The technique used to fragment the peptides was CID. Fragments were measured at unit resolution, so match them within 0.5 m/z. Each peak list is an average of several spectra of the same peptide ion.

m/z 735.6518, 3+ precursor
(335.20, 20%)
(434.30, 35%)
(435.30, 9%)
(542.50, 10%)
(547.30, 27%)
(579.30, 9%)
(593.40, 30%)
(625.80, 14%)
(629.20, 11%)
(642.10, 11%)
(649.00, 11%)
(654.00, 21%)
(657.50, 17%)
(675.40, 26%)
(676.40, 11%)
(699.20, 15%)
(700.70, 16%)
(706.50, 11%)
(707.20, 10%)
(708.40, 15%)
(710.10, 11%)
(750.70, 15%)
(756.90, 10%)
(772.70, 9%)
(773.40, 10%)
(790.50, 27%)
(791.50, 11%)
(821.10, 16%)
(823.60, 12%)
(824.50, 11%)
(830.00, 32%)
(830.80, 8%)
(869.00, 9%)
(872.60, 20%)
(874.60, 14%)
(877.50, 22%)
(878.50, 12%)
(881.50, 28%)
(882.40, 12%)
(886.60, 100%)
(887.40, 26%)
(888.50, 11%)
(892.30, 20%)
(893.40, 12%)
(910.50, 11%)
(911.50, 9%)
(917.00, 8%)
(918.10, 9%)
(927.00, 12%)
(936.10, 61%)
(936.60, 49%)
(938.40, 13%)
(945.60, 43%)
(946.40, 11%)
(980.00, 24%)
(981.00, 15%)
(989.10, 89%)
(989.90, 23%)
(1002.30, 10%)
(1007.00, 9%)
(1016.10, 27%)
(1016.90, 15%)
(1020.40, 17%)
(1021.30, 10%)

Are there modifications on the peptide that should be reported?
Yes, report oxidation on M7, oxidation on M12 and carbamidomethylation on C18.

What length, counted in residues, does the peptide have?
19 residues long.

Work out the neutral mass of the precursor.
Applying (m/z − 1.00728) × 3 yields 2203.934 Da.

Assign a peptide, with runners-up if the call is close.
DLSGADM(ox)WGATM(ox)FDQLVC(cam)R
Posterior probability: 0.99

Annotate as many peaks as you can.
335.20 = y2, 434.30 = y3, 547.30 = y4, 675.40 = y5, 790.50 = y6, 593.40 = y9++, 657.50 = y11++, 881.50 = y14++, 917.00 = y15++, 945.60 = y16++, 989.10 = y17++, 892.30 = b8, 1020.40 = b10, 708.40 = b13++, 830.00 = b15++, 886.60 = b16++, 936.10 = b17++, 1016.10 = b18++, 773.40 = y6-NH3, 435.30 = y3 iso1, 676.40 = y5 iso1, 791.50 = y6 iso1, 893.40 = b8 iso1, 1021.30 = b10 iso1